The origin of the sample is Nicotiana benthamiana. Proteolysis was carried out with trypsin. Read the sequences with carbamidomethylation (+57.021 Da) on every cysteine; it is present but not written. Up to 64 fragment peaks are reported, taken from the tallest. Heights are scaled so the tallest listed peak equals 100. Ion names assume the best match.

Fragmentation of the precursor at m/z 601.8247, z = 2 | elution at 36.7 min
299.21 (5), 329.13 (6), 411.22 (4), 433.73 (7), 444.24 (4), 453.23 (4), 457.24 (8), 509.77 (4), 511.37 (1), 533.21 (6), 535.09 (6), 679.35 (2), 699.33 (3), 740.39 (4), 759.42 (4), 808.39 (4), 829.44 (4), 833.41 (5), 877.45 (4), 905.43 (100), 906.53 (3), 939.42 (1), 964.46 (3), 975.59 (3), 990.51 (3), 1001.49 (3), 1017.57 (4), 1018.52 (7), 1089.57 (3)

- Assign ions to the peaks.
  411.22 = ALPE internal; 453.23 = y7^2; 509.77 = y8^2; 679.35 = y5; 808.39 = y6; 905.43 = y7; 1001.49 = y8-NH3; 1018.52 = y8; 1089.57 = y9

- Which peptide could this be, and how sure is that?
  LALPEDFELR, 0.99

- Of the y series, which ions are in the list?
  y5, y6, y7, y8 and y9.

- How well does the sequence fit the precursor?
  theoretical_mz=601.8244; error=+0.5 ppm.

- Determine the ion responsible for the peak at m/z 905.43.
  Peak at m/z 905.43, assigned y7: the last 7 residues (PEDFELR), charge 1+.